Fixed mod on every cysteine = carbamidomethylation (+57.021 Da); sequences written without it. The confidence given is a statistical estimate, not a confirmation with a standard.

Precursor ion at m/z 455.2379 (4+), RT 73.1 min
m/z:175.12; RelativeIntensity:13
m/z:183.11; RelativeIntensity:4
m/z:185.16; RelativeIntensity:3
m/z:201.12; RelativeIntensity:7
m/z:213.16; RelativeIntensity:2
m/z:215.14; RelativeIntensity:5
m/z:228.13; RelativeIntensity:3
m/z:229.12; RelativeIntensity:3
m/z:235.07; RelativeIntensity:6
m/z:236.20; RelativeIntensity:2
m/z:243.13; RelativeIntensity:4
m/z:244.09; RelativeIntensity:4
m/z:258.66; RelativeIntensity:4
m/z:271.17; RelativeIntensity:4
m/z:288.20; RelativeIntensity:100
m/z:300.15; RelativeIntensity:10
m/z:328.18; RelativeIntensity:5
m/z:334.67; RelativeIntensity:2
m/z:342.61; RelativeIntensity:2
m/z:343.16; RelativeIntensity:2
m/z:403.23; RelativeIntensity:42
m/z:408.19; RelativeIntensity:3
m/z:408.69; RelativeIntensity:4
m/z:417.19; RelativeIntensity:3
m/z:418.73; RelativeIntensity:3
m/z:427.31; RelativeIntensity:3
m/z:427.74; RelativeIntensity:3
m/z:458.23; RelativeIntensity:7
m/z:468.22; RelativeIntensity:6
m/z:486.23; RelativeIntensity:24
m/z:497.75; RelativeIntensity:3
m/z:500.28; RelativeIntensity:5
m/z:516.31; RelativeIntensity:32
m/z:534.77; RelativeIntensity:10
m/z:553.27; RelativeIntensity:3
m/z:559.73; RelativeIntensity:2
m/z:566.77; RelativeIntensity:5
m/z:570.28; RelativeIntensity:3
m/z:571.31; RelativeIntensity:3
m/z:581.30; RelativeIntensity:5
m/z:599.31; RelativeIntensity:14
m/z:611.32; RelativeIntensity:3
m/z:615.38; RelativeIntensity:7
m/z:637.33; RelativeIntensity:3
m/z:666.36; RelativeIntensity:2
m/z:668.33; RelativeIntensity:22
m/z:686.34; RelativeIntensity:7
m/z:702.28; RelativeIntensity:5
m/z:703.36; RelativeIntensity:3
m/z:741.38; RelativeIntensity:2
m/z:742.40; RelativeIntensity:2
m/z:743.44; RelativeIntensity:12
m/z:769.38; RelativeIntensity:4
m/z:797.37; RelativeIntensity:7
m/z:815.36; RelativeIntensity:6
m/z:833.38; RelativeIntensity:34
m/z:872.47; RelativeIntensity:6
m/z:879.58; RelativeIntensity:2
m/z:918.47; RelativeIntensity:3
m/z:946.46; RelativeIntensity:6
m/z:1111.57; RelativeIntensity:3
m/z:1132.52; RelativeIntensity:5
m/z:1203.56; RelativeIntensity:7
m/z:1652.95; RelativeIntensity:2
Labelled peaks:
ion	m/z
y1 +R	175.12
y2 +I	288.20
y3 +D	403.23
y4 +L	516.31
y4²⁺	258.66
y5 +V	615.38
y7 +GA	743.44
y8 +E	872.47
b4	486.23
b5 +I	599.31
b6 +S	686.34
b7 +M(+15.99)	833.38
b7²⁺	417.19
b8 +L	946.46
b10 +EG	1132.52
b10²⁺	566.77
b11 +A	1203.56
y2-NH3	271.17
y8-H2O²⁺	427.74
b4-H2O	468.22
b5-H2O	581.30
b6-H2O	668.33
b6-H2O²⁺	334.67
b7-CH4SO	769.38
b7-H2O	815.36
b7-H2O²⁺	408.19
a4	458.23
a5	571.31
a8	918.47
internal-IS-H2O	183.11
internal-VL-CO	185.16
internal-IS	201.12
internal-VL	213.16
internal-EI-CO	215.14
internal-GAV	228.13
internal-LD	229.12
internal-SM(+15.99)	235.07
internal-EI	243.13
internal-LEG	300.15
internal-VLD	328.18
Top hit: ERAEISM(+15.99)LEGAVLDIR (high)
Modified residues: oxidation on M7
Formula: C76H132N22O27S
Calculated mass: 1816.9353 Da
Intensity explained: 85%
Cleavages seen: 12 of 15
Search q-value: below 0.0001
Taxon: Schistosoma japonicum

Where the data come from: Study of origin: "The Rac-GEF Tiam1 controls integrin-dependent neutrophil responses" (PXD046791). The sample analysed here came from Mus musculus. The study asks how the Rac-GEF Tiam1 controls neutrophil adhesion, migration and effector responses. Proteins binding nucleotide-free GST-Rac1-G15A were pulled down from fMLP-stimulated wild type and Tiam1 knockout mouse neutrophils and identified by mass spectrometry. The sample: material: neutrophils; treatment: fMLP; bait GST-Rac1-G15A; extract: GST-Rac1-G15A pull-down, high-pH reversed-phase fractions. Digested with trypsin. Spectra were recorded on Orbitrap Fusion Lumos using HCD fragmentation.